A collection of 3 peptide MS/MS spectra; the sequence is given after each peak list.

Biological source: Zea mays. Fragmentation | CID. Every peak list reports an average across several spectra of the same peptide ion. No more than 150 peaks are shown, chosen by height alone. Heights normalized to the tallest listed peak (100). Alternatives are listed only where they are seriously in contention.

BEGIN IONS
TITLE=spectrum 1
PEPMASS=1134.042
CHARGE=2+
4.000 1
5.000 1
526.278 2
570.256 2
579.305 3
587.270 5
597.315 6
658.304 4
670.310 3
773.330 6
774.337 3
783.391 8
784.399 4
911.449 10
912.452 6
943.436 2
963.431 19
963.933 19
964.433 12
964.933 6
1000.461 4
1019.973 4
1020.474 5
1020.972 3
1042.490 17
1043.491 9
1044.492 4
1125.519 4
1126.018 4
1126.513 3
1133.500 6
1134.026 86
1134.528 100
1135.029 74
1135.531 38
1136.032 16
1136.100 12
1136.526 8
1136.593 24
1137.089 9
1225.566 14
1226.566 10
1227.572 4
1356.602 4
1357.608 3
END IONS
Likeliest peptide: IDIPSAWQMPQGGIDAGEEPR
Est. probability: 99%
What each peak is:
587.270 → y5
658.304 → y6
773.330 → y7
943.436 → y9
1000.461 → y10
1225.566 → y12
1356.602 → y13
963.431 → y18++
1019.973 → y19++
526.278 → b5
597.315 → b6
783.391 → b7
911.449 → b8
1042.490 → b9
579.305 → b6-H2O
1125.519 → prec-NH3++
1134.026 → prec++
570.256 → internal PSAWQ
774.337 → y7 iso1
784.399 → b7 iso1
912.452 → b8 iso1
963.933 → y18++ iso1
964.433 → y18++ iso2
964.933 → y18++ iso3
1020.474 → y19++ iso1
1020.972 → y19++ iso2
1043.491 → b9 iso1
1044.492 → b9 iso2
1126.018 → prec-NH3++ iso1
1126.513 → prec-NH3++ iso2
1134.528 → prec++ iso1
1135.029 → prec++ iso2
1135.531 → prec++ iso3
1226.566 → y12 iso1
1227.572 → y12 iso2
1357.608 → y13 iso1

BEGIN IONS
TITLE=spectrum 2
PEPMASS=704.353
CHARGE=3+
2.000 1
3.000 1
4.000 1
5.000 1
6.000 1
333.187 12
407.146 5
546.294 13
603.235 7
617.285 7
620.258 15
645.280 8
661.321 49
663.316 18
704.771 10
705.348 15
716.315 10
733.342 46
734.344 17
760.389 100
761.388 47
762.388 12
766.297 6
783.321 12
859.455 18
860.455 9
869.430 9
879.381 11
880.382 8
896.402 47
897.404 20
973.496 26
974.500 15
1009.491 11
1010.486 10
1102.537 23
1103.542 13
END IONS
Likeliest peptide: IAYENAAYIENVVN(deam)NVWK
Est. probability: 90%
Could also be: IAYENAAYIENVVNN(deam)VWK (5%)
What each peak is, assuming the first:
333.187 → y2
546.294 → y4
661.321 → y5
760.389 → y6
859.455 → y7
973.496 → y8
1102.537 → y9
733.342 → b7
896.402 → b8
1009.491 → b9
645.280 → b6-NH3
716.315 → b7-NH3
879.381 → b8-NH3
705.348 → a7
407.146 → internal YEN
734.344 → b7 iso1
761.388 → y6 iso1
762.388 → y6 iso2
860.455 → y7 iso1
880.382 → b8-NH3 iso1
897.404 → b8 iso1
974.500 → y8 iso1
1010.486 → b9 iso1
1103.542 → y9 iso1

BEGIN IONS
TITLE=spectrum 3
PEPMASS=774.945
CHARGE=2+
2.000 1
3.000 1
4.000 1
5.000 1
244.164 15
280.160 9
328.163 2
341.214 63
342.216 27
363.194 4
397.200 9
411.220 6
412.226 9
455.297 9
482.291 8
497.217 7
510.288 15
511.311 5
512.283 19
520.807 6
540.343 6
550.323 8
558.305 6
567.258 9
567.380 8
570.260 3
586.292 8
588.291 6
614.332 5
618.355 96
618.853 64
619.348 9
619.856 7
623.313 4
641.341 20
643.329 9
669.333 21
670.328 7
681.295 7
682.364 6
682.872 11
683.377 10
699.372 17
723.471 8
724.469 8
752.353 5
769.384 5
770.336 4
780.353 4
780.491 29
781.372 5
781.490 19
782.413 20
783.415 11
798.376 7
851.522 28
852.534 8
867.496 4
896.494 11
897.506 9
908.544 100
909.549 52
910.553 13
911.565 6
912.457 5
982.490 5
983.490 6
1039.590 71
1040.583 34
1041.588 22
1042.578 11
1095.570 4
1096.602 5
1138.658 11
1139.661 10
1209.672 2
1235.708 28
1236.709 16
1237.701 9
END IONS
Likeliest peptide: IAEPVMGAGGVILPPK
Est. probability: 99%
What each peak is:
244.164 → y2
341.214 → y3
567.380 → y5
723.471 → y7
780.491 → y8
851.522 → y9
908.544 → y10
1039.590 → y11
1138.658 → y12
1235.708 → y13
618.355 → y13++
682.872 → y14++
411.220 → b4
510.288 → b5
769.384 → b8
982.490 → b11
1095.570 → b12
623.313 → b6-H2O
482.291 → a5
328.163 → internal PVM
397.200 → internal AEPV
342.216 → y3 iso1
618.853 → y13++ iso1
619.348 → y13++ iso2
619.856 → y13++ iso3
683.377 → y14++ iso1
781.490 → y8 iso1
852.534 → y9 iso1
909.549 → y10 iso1
910.553 → y10 iso2
911.565 → y10 iso3
983.490 → b11 iso1
1040.583 → y11 iso1
1041.588 → y11 iso2
1042.578 → y11 iso3
1139.661 → y12 iso1
1236.709 → y13 iso1
1237.701 → y13 iso2